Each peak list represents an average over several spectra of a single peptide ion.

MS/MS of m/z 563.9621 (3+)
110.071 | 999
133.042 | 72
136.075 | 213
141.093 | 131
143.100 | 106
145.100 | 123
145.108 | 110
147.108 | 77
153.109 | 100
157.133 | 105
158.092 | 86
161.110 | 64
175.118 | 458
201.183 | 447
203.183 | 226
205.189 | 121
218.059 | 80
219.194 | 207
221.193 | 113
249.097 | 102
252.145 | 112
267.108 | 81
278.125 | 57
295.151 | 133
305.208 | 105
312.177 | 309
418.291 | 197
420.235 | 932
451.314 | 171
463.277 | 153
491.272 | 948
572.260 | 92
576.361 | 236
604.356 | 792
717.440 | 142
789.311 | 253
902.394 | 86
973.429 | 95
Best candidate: [iTRAQ8plex]-DALIALGC[Carbamidomethyl]MEHR, confident, 99%
Mods: an iTRAQ 8-plex tag on the N-terminus and carbamidomethylation on C8
Matched intensity: 70%
Fragment ions:
110.071 → imm(H)
133.042 → imm(C(cam))
158.092 → y1-NH3
175.118 → y1
218.059 → int(GC[Carbamidomethyl])
249.097 → int(EH-H2O)
267.108 → int(EH)
278.125 → y4-NH3^2+
295.151 → y2-NH3
305.208 → cleaved tag
312.177 → y2
420.235 → b1
463.277 → a2
491.272 → b2
572.260 → y4
576.361 → a3
604.356 → b3
717.440 → b4
789.311 → y6
902.394 → y7
973.429 → y8

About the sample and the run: The sample comes from Arabidopsis thaliana. The method of fragmentation was HCD.